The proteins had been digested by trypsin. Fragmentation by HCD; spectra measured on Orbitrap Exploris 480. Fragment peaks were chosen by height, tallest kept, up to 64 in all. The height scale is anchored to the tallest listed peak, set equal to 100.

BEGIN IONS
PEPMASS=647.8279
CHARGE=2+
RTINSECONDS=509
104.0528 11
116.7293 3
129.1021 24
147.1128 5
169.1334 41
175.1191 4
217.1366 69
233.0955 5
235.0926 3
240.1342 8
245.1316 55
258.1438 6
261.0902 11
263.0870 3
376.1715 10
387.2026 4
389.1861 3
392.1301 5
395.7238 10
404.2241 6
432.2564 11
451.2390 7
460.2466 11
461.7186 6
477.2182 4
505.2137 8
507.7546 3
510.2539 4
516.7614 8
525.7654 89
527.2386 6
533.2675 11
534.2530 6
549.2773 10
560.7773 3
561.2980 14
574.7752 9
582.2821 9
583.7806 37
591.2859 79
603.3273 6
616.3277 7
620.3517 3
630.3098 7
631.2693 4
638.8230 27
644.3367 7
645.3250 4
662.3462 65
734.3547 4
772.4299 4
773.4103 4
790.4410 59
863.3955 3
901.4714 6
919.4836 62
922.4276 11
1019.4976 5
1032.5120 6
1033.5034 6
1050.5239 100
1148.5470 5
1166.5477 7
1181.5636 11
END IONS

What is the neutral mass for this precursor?
That works out to 1293.641 Da: (m/z − 1.00728) × 2.

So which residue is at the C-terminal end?
K (lysine).

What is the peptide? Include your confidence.
1) LMMEKTEREK 99%

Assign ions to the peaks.
m/z 1050.5239: y8
m/z 525.7654: y8^2
m/z 591.2859: y9^2
m/z 217.1366: a2
m/z 662.3462: y5
m/z 919.4836: y7
m/z 790.4410: y6
m/z 245.1316: b2
m/z 638.8230: precursor-18^2
m/z 129.1021: y1-18
m/z 561.2980: y4
m/z 1181.5636: y9
m/z 432.2564: y3
m/z 460.2466: y7^2
m/z 104.0528: M immonium
m/z 261.0902: int(ME)
m/z 395.7238: y6^2
m/z 376.1715: b3
m/z 574.7752: b9^2
m/z 582.2821: y9-18^2
m/z 516.7614: y8-18^2
m/z 505.2137: b4
m/z 451.2390: y7-18^2
m/z 644.3367: y5-18
m/z 1033.5034: y8-17
m/z 901.4714: y7-18
m/z 1032.5120: y8-18
m/z 258.1438: y2-18
m/z 147.1128: y1
m/z 392.1301: int(MME)
m/z 1148.5470: b9
m/z 233.0955: int(ME-28)
m/z 1019.4976: b8
m/z 645.3250: y5-17
m/z 773.4103: y6-17
m/z 734.3547: b6
m/z 510.2539: b8^2
m/z 477.2182: a4
m/z 772.4299: y6-18
m/z 235.0926: int(MM-28)
m/z 263.0870: int(MM)
m/z 863.3955: b7
m/z 389.1861: int(MEK)

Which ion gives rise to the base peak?
The ion y8 gives the peak at m/z 1050.5239; it corresponds to the last 8 residues (MEKTEREK), charge 1+.